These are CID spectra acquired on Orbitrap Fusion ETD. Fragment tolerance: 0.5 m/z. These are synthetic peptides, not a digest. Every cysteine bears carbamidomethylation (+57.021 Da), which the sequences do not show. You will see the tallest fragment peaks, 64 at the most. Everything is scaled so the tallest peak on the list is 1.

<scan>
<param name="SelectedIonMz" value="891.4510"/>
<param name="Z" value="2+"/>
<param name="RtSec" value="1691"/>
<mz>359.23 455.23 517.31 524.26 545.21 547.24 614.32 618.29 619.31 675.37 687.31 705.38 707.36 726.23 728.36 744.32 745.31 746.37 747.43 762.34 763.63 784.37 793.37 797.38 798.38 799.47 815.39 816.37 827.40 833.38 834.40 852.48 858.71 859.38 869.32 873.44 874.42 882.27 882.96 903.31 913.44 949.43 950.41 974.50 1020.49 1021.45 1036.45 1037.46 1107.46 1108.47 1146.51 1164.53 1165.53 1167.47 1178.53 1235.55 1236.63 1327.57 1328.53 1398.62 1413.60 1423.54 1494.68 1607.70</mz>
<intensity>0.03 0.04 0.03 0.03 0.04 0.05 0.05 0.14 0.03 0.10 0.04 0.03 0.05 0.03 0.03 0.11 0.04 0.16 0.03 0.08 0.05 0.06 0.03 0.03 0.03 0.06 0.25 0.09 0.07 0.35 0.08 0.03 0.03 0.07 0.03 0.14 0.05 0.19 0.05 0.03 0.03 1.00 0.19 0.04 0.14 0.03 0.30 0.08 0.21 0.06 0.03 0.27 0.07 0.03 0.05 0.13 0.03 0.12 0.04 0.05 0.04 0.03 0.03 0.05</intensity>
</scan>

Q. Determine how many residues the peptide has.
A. Length: 18 residues.

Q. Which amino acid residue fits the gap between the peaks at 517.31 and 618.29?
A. Delta = 100.98; match: threonine (T) (residue mass 101.05).

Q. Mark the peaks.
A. 359.23 y_3 +ALR | 517.31 y_5 +SA | 618.29 y_6 +T | 852.48 y_8 +SM[Oxidation] | 949.43 y_9 +P | 1020.49 y_10 +A | 1107.46 y_11 +S | 1178.53 y_12 +A | 1235.55 y_13 +G | 1398.62 y_14 +Y | 547.24 b_5 | 675.37 b_7 +GA | 762.34 b_8 +S | 833.38 b_9 +A | 1164.53 b_12 +PSM[Oxidation] | 1423.54 b_15 +TSA | 1494.68 b_16 +A | 1607.70 b_17 +L | 744.32 b_8-18 | 815.39 b_9-18 | 913.44 b_10-17 | 1146.51 b_12-18 | 882.27 prec-18(2+) | 619.31 y_6 isotope | 950.41 y_9 isotope | 1021.45 y_10 isotope | 1108.47 y_11 isotope | 1165.53 b_12 isotope | 1236.63 y_13 isotope

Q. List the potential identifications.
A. LQAAYGASAPSM[Oxidation]TSAALR
Posterior probability: 99%

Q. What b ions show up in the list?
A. b5, b7, b8, b9, b12, b15, b16 and b17.

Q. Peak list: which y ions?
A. y3, y5, y6, y8, y9, y10, y11, y12, y13 and y14.